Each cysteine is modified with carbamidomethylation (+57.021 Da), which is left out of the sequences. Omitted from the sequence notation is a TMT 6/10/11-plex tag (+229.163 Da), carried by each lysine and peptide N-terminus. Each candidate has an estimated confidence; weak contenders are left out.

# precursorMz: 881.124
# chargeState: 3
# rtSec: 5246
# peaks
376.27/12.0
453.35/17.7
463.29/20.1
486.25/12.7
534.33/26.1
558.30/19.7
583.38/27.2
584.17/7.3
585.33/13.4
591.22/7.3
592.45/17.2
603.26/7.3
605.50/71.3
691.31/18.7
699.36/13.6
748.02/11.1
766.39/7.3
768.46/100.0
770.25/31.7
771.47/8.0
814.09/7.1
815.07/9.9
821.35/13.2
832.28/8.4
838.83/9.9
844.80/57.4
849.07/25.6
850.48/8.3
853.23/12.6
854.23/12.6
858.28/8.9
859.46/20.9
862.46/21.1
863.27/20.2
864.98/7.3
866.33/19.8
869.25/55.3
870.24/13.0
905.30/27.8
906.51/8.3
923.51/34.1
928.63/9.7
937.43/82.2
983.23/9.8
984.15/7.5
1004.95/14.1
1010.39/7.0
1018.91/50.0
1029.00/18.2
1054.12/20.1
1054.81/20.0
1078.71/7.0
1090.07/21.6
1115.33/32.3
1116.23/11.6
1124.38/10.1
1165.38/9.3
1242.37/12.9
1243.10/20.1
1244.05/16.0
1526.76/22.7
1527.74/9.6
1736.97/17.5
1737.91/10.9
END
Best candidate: GAQVNAVNQN[Ammonia-loss]GCTPLHYAASK - 0.40 or GAQVNAVN[Ammonia-loss]QNGCTPLHYAASK - 0.25
These differ only in where the modification sits.
Peaks accounted for (first sequence):
  768.46 y5
  937.43 b16^2
  605.50 y4
  869.25 b15^2
  1018.91 b17^2
  1115.33 y8
  770.25 b6
  905.30 y6
  534.33 y3
  1526.76 b13
  1090.07 b19^2
  463.29 y2
  1054.81 b18^2
  558.30 y8^2
  1029.00 y17^2
  453.35 y6^2
  1736.97 b15
  699.36 b5
  585.33 b4
  486.25 b3
  376.27 y1
  1116.23 y8 isotope
  1737.91 b15 isotope
  928.63 b16-H2O^2
  1527.74 b13 isotope
  1078.71 y18^2

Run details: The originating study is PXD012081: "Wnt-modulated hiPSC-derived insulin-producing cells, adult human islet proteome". Sample origin: Homo sapiens. Digest: trypsin. Recorded with CID fragmentation (instrument: Orbitrap Fusion). MS2 resolution: low (0.5 m/z tolerance).